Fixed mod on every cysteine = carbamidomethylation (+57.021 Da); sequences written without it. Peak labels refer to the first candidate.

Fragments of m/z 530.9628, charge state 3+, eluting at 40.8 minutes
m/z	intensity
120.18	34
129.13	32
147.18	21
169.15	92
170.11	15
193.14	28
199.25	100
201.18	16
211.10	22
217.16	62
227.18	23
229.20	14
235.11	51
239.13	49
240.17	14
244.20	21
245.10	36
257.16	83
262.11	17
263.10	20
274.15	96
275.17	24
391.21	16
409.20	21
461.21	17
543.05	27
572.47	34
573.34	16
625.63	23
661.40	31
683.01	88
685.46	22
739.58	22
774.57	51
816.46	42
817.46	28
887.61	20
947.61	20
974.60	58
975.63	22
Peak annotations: {"147.18": "y1 +K", "661.40": "y5", "774.57": "y6 +L", "887.61": "y7 +L", "974.60": "y8 +S", "625.63": "y10^2 +FQ", "683.01": "y11^2 +D", "739.58": "y12^2 +I", "227.18": "b2 +LI", "409.20": "b7^2", "129.13": "y1-18", "257.16": "y2-18", "543.05": "y9-18^2", "199.25": "a2", "120.18": "Imm-F", "975.63": "y8+i"}
Candidate: LIDFQSLLEEQKK, probability 0.99
Modifications: none
Formula: C72H119N17O23
Intensity explained: 46%
Backbone bonds with an ion: 8 of 12
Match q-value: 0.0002
From protein: Pyruvate dehydrogenase E1 component (aceE, P57301)
Residues: 479-491
Residues the ladder does not order: F4-Q5, E9-K12

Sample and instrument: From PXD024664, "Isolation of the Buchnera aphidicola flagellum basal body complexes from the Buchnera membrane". This sample is of Buchnera aphidicola str. APS (Acyrthosiphon pisum) origin. Tests a procedure to isolate flagellum basal body complexes from the membrane of the aphid endosymbiont Buchnera aphidicola. Samples were taken at five successive purification steps (lysate, pH 10, first spin, third spin, final pellet) and analysed by proteomics to follow the enrichment of flagellum-related proteins. Sample conditions: strain: APS (symbiont of Acyrthosiphon pisum); material: Buchnera cells isolated from pea aphids; host: Acyrthosiphon pisum line LSR1, 4th instar. Protein digestion was performed with trypsin. Which instrument? Orbitrap Fusion. Expect fragment mass errors of up to 0.5 m/z.